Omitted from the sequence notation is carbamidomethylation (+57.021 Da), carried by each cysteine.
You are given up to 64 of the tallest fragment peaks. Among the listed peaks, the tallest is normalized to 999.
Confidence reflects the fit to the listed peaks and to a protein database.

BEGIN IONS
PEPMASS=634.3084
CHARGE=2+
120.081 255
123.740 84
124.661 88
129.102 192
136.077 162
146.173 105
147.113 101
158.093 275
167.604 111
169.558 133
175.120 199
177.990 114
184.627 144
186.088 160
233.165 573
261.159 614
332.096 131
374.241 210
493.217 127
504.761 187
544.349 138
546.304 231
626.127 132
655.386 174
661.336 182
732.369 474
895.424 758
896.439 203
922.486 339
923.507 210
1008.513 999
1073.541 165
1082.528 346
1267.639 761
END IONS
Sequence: NACSYQGLLNK
Match confidence: 99%
Could also be: none close
PTMs: only the fixed ones; Elemental formula: C53H86N16O18S; Theoretical neutral mass: 1266.6027 Da; Bonds covered: 6 of 10; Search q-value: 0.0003; Protein match: non-specific serine/threonine protein kinase (LOC113498229, A0A7E5W023); Observed mass: 1266.602 Da; Residues whose order the peaks leave open: N1-A2, S4-Q6, G7-L8
Labelled peaks:
y1-H2O 129.10
Y immonium 136.08
y1 147.11
a2 158.09
b2 186.09
y2 261.16
y3 374.24
y5 544.35
y6-NH3 655.39
y8 922.49
y9 1082.53

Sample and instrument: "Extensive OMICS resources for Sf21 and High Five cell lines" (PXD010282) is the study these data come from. The study's record names Spodoptera frugiperda and Trichoplusia ni. The sample: strain: High Five; material: cells; extract: tryptic peptides, high pH reversed-phase prefractionated; method: MaxQuant Andromeda peak list, HCD FTMS. Proteins were digested with trypsin. Fragments with a clear isotope pattern were recalculated as singly charged ions.